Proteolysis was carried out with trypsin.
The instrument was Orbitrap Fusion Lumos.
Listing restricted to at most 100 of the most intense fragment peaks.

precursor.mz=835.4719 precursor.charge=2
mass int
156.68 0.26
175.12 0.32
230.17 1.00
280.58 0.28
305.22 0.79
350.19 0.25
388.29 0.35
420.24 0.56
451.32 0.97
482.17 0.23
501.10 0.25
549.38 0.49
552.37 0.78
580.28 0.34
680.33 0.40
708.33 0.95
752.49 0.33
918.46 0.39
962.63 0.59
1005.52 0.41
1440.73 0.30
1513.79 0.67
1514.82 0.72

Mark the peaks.
451.32 = y(1); 708.33 = b(3); 305.22 = whole tag; 552.37 = y(2); 962.63 = y(6); 420.24 = b(1); 1005.52 = b(6); 580.28 = b(2); 752.49 = y(4)

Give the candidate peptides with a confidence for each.
[+304.2071]-DC[+57.0215]QPLSLTK[+304.2071]
Certainty: 90%

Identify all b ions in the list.
b1, b2, b3 and b6.

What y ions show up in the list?
y1, y2, y4 and y6.

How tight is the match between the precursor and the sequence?
The theoretical m/z is 835.4756, which gives an error of -4.4 ppm.